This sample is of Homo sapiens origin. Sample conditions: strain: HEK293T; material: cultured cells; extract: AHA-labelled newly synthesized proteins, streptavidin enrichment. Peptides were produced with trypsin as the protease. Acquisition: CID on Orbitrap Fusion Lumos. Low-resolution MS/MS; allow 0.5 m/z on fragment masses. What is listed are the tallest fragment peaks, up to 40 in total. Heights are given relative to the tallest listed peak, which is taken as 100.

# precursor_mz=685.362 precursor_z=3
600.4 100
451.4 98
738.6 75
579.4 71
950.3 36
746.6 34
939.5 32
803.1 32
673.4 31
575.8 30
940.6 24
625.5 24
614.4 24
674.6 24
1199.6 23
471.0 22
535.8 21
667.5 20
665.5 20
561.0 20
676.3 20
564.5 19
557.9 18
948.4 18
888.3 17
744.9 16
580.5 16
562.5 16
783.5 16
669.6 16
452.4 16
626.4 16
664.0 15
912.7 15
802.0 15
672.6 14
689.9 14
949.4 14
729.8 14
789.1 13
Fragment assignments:
451.4 → y1+ +K(tmtpro)
579.4 → y2+ +Q
939.5 → b5+
535.8 → b6++ +M
1199.6 → b7+ +E
600.4 → b7++
738.6 → b9++ +YL
562.5 → y2-NH3+
452.4 → y1+ isotope
580.5 → y2+ isotope
940.6 → b5+ isotope
Best hit: (tmtpro)-YDNLEMEYLQK(tmtpro)
Match probability: 90%
Other possibilities: none
Modified residues: a TMTpro tag on the N-terminus and a TMTpro tag on K11
Theoretical neutral mass: 2053.0687 Da
Bonds covered: 5 of 10
Species: Homo sapiens
Neutral mass: 2053.064 Da
Residues the ladder does not order: Y1-E5, Y8-L9